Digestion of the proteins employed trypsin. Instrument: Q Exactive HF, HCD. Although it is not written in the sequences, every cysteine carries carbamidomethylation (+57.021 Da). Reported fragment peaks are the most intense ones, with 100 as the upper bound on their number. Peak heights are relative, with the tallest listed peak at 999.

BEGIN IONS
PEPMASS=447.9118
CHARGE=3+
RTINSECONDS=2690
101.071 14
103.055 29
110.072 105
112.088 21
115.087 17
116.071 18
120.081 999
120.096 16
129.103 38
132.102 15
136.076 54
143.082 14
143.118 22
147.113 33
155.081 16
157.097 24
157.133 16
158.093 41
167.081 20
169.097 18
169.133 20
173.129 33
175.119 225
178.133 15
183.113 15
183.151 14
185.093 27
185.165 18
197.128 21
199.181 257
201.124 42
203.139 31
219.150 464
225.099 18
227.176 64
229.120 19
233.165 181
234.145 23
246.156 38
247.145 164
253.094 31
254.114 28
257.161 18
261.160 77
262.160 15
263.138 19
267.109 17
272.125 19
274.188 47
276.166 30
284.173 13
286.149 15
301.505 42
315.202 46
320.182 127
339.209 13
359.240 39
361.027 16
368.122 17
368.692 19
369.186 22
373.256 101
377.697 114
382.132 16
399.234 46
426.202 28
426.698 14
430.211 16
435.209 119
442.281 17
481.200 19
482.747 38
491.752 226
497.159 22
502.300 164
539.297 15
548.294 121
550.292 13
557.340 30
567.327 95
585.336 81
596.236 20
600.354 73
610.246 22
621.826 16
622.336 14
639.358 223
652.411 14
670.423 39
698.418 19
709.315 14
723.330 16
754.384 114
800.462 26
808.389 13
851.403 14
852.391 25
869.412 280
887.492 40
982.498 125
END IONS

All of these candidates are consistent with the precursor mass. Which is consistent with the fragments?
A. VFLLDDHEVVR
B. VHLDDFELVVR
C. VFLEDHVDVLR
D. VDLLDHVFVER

Which one? A, VFLLDDHEVVR. Per candidate, the matched b and y ions number 15 for A, 4 for B, 7 for C and 3 for D.

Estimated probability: 99%
Matched peaks: 120.081: imm(F), 219.150: a2, 869.412: y7, 199.181: internal LL-CO, 491.752: y8²⁺, 175.119: y1, 639.358: y5, 233.165: internal FL-CO, 247.145: b2, 502.300: y4, 320.182: y5²⁺, 982.498: y8, 548.294: y9²⁺, 435.209: y7²⁺, 377.697: y6²⁺, 754.384: y6, 110.072: imm(H), 373.256: y3, 261.160: internal FL, 227.176: internal LL, 274.188: y2, 201.124: internal LD-CO, 158.093: y1-NH3, 482.747: y8-H2O²⁺, 253.094: internal DH, 426.202: y7-H2O²⁺, 852.391: y7-NH3, 369.186: y6-NH3²⁺, 112.088: imm(R-NH3), 229.120: internal LD, 368.692: y6-H2O²⁺, 225.099: internal DH-CO, 257.161: y2-NH3, 368.122: internal DDH, 267.109: internal HE, 621.826: y10²⁺, 851.403: y7-H2O, 622.336: y5-NH3, 426.698: y7-NH3²⁺